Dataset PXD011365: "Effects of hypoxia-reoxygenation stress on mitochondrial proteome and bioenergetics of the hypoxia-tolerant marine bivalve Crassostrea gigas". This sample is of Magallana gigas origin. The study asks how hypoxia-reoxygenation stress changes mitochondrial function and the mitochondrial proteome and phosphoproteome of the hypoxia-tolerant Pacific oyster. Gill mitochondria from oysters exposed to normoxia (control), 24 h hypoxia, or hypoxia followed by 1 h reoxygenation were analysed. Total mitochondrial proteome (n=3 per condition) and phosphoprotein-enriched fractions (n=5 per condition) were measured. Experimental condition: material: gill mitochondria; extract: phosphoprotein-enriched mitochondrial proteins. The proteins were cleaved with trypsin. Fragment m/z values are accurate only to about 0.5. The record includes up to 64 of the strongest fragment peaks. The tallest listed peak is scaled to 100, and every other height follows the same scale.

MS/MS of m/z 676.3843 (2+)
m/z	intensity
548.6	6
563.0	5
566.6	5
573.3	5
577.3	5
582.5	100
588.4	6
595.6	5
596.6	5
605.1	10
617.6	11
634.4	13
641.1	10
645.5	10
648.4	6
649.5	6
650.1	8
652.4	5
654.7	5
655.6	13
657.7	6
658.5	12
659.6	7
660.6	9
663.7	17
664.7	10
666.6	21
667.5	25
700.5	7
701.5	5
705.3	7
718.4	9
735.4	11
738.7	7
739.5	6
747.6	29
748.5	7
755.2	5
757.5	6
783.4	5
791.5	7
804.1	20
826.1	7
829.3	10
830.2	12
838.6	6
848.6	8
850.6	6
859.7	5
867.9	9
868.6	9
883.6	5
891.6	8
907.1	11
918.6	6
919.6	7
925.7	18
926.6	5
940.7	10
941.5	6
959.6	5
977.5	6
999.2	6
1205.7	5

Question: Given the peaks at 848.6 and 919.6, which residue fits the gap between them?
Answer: The interval measures 71.0 and matches alanine (A), residue mass 71.0.

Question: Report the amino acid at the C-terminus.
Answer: Lysine (K).

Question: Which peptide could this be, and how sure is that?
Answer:
1) TSPFALTGAIFVK, 99%

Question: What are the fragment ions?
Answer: y5 (577.3); y6 (634.4); y7 (735.4); y8 (848.6); y9 (919.6); y11²⁺ (582.5); b7 (718.4); b10 (959.6); b12 (1205.7); b7-H2O (700.5); b8-H2O (757.5); parent-H2O²⁺ (667.5)